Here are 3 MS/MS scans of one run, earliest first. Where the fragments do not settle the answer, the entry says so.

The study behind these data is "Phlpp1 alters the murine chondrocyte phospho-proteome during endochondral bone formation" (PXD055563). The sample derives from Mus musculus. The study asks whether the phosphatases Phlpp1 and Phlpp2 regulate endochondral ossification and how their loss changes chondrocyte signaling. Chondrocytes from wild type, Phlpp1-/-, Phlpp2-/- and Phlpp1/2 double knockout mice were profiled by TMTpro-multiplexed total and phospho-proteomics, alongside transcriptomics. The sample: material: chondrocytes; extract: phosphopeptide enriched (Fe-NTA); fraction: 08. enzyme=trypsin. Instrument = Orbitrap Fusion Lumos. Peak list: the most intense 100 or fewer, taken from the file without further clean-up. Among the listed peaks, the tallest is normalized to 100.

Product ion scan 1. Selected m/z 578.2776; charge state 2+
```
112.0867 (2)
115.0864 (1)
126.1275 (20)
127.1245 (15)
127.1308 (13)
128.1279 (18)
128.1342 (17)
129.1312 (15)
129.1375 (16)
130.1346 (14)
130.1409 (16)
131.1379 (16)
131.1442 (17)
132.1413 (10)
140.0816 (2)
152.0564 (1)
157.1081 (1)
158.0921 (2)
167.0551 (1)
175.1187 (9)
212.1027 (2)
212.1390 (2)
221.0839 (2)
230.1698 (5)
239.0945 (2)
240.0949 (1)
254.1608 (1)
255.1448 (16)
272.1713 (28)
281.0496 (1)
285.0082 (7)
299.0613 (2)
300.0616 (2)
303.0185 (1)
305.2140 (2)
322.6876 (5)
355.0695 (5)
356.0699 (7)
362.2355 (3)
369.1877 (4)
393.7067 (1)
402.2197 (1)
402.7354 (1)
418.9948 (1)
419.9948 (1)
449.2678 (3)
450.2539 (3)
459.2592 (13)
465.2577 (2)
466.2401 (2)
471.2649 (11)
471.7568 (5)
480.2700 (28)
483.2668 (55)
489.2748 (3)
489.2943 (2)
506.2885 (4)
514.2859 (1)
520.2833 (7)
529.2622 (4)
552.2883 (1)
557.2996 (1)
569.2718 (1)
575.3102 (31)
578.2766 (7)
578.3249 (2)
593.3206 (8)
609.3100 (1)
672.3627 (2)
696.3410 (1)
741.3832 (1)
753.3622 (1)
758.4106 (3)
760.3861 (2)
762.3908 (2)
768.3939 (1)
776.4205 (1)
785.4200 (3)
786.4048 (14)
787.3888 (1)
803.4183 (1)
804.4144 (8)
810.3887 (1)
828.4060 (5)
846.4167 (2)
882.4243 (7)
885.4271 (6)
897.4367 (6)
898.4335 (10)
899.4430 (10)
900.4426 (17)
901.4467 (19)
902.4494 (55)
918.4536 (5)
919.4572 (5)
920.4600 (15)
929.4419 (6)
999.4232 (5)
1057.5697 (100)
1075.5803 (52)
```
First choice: [TMTpro]-GSGS[Phospho]PNPR, high
Precursor mass error: +0.0 ppm | Matched intensity: 44% | Species: Mus musculus
Peak assignments: 112.0867: imm R-NH3 | 126.1275: reporter | 127.1245: reporter | 127.1308: reporter | 128.1279: reporter | 128.1342: reporter | 129.1312: reporter | 129.1375: reporter | 130.1346: reporter | 130.1409: reporter | 131.1379: reporter | 131.1442: reporter | 132.1413: reporter | 157.1081: y1-H2O | 158.0921: y1-NH3 | 175.1187: y1 | 254.1608: y2-H2O | 255.1448: y2-NH3 | 272.1713: y2 | 305.2140: tag ion | 362.2355: b1 | 369.1877: y3-NH3 | 449.2678: b2 | 465.2577: y4-H2O | 466.2401: y4-NH3 | 483.2668: y4 | 506.2885: b3 | 552.2883: y5-H3PO4 | 569.2718: precursor-H2O 2+ | 575.3102: b4-H3PO4 | 578.2766: precursor 2+ | 609.3100: y6-H3PO4 | 672.3627: b5-H3PO4 | 696.3410: y7-H3PO4 | 786.4048: b6-H3PO4

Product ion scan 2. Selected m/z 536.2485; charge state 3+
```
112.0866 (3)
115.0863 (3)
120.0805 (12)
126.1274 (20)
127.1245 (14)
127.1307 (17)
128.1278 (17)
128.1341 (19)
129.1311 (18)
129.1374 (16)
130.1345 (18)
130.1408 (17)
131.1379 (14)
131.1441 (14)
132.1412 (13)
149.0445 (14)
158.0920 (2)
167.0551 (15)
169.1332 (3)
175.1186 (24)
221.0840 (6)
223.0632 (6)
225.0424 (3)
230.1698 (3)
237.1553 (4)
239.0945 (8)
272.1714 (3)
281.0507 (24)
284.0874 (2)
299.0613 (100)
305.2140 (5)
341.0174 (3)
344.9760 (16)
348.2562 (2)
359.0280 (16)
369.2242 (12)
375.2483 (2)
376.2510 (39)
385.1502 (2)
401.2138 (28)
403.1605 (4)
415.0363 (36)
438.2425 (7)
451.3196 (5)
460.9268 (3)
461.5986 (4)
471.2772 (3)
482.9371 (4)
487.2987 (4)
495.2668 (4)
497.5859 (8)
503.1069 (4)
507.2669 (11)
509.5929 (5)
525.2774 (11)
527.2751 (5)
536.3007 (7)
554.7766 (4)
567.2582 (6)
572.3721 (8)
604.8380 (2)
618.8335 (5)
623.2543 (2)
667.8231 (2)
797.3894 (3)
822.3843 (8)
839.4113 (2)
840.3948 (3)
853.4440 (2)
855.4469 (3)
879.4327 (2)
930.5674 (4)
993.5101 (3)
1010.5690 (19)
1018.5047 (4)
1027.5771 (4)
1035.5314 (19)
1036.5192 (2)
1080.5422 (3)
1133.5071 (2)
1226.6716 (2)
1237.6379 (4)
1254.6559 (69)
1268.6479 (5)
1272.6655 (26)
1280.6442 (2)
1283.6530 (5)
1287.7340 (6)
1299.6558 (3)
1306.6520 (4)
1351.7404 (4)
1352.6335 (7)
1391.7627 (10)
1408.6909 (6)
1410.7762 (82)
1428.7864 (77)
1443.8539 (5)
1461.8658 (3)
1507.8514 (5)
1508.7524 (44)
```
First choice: [TMTpro]-APVSGS[Phospho]RS[Phospho]PER, medium or [TMTpro]-APVS[Phospho]GSRS[Phospho]PER, very low
Positional isomers that this scan does not fully resolve.
Species: Mus musculus
Peak assignments, taking the likeliest candidate: 112.0866: imm R-NH3 | 126.1274: reporter | 127.1245: reporter | 127.1307: reporter | 128.1278: reporter | 128.1341: reporter | 129.1311: reporter | 129.1374: reporter | 130.1345: reporter | 130.1408: reporter | 131.1379: reporter | 131.1441: reporter | 132.1412: reporter | 158.0920: y1-NH3 | 175.1186: y1 | 305.2140: tag ion | 348.2562: a1 | 376.2510: b1 | 401.2138: y3 | 471.2772: b7-H3PO4 2+ | 554.7766: b8-H3PO4 2+ | 567.2582: y10-H3PO4 2+ | 572.3721: b3 | 667.8231: b10-H3PO4 2+ | 1133.5071: y10-H3PO4

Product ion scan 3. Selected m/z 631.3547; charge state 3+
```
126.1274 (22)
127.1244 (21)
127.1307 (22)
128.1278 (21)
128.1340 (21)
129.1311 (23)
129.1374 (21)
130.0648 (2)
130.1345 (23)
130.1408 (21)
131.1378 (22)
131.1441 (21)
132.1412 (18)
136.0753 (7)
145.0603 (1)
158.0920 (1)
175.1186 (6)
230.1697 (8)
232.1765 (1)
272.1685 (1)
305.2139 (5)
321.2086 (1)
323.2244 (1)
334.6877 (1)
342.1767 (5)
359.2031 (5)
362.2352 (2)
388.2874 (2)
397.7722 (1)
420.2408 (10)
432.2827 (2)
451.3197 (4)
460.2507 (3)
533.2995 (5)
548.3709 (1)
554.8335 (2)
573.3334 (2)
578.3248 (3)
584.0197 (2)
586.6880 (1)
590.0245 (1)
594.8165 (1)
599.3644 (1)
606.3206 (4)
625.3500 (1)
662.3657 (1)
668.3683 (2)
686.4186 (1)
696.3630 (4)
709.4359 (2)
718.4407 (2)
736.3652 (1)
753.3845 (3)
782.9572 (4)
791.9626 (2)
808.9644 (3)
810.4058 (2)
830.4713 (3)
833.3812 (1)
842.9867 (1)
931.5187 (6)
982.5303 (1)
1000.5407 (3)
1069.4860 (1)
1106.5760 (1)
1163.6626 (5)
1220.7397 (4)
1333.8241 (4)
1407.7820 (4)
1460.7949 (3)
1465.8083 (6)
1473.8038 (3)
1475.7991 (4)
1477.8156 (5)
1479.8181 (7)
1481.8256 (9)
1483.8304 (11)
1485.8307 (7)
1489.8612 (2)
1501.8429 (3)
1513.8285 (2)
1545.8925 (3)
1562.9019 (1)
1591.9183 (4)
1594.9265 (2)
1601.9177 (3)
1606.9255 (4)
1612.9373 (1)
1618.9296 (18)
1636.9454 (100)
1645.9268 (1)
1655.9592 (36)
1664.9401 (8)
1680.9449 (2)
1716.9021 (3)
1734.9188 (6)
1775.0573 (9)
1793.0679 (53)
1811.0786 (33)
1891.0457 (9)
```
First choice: [TMTpro]-GK[TMTpro]S[Phospho]TGSLLTPSR, fairly high
Precursor mass error: -0.1 ppm | Matched intensity: 40% | Species: Mus musculus
Peak assignments: 126.1274: reporter | 127.1244: reporter | 127.1307: reporter | 128.1278: reporter | 128.1340: reporter | 129.1311: reporter | 129.1374: reporter | 130.1345: reporter | 130.1408: reporter | 131.1378: reporter | 131.1441: reporter | 132.1412: reporter | 158.0920: y1-NH3 | 175.1186: y1 | 305.2139: tag ion | 342.1767: y3-NH3 | 359.2031: y3 | 362.2352: b1 | 397.7722: b2 2+ | 432.2827: b3-H3PO4 2+ | 460.2507: y4 | 554.8335: b6-H3PO4 2+ | 573.3334: y5 | 594.8165: b6-H2O 2+ | 625.3500: precursor-H2O 3+ | 686.4186: y6 | 718.4407: b9-H3PO4 2+ | 830.4713: y8 | 931.5187: y9 | 1000.5407: y10-H3PO4